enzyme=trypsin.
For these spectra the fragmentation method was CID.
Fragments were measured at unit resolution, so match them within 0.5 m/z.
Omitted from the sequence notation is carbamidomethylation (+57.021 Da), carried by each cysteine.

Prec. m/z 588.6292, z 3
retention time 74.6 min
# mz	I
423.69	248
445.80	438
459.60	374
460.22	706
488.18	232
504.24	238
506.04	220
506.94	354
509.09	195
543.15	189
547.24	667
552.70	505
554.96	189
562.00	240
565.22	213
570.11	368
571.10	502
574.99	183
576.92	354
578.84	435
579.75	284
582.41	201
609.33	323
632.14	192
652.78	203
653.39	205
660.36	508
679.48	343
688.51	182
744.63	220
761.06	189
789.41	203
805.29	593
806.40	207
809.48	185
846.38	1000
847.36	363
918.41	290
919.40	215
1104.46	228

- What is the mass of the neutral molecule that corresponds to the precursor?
  Computed: 1762.866 Da. Method: (m/z − 1.00728) × 3.

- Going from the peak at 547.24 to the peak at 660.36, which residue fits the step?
  The difference is 113.12, which corresponds to leucine or isoleucine (L/I), residue mass 113.08.

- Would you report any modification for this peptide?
  Yes - oxidation on M7.

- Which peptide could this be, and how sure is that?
  SGVEEVM[+15.9949]GLGELSALEK
Estimated confidence: 0.99
Runners-up: -

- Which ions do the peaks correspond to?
  y(4) = 460.22, y(5) +S = 547.24, y(6) +L = 660.36, y(7) +E = 789.41, y(8) +G = 846.38, y(8)^2+ = 423.69, y(10)^2+ +GL = 509.09, y(11)^2+ +M[+15.9949] = 582.41, y(12)^2+ +V = 632.14, y(14)^2+ +EE = 761.06, b(8) = 805.29, b(9) +L = 918.41, b(9)^2+ = 459.60, b(10)^2+ +G = 488.18, b(11) +E = 1104.46, b(11)^2+ = 552.70, b(12)^2+ +L = 609.33, b(13)^2+ +S = 652.78, b(14)^2+ +A = 688.51, b(16)^2+ +LE = 809.48, b(14)-H2O^2+ = 679.48, b(8) 13C = 806.40, y(8) 13C = 847.36, b(9) 13C = 919.40

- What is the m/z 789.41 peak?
  What appears at m/z 789.41 is y(7), namely the last 7 residues (ELSALEK), charge 1+.

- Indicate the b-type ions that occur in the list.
  b8, b9, b10, b11, b12, b13, b14 and b16.

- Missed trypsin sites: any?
  Count: 0.